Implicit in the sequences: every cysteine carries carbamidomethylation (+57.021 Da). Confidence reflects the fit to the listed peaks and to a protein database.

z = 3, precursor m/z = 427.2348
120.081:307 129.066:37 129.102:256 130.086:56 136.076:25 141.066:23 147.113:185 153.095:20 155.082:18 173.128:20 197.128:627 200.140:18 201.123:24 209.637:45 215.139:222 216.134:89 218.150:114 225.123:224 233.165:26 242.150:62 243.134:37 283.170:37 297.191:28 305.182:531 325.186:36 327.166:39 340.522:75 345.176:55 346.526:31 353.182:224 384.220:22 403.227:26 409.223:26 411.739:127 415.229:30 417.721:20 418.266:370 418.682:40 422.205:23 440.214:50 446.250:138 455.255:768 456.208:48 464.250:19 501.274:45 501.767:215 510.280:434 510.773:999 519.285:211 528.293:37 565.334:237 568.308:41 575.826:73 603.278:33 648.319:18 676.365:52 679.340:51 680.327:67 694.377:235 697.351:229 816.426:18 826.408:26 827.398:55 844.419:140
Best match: ELQSKEFLSAK, 99%
PTMs: none; Elemental formula: C57H94N14O19; Observed mass: 1278.683 Da
Assigned peaks:
120.081 → Imm-F
129.102 → y1-H2O
130.086 → y1-NH3
147.113 → y1
153.095 → y3²⁺
200.140 → y2-H2O
201.123 → y2-NH3
209.637 → y4²⁺
215.139 → a2
216.134 → internal-SK
218.150 → y2
225.123 → b2-H2O
242.150 → internal-LQ
243.134 → b2
283.170 → y5²⁺
305.182 → y3
327.166 → internal-SKE-H2O
345.176 → internal-SKE
346.526 → y9³⁺
353.182 → b3-H2O
384.220 → y10³⁺
403.227 → y7-NH3²⁺
411.739 → y7²⁺
418.266 → y4
440.214 → b4-H2O
446.250 → y8-H2O²⁺
455.255 → y8²⁺
510.280 → y9-H2O²⁺
510.773 → y9-NH3²⁺
519.285 → y9²⁺
565.334 → y5
568.308 → b5-H2O
575.826 → y10²⁺
676.365 → y6-H2O
694.377 → y6
697.351 → b6-H2O
844.419 → b7-H2O

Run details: The sample: run type: standard. The fragments were produced by HCD. The sample consists of synthetic peptides.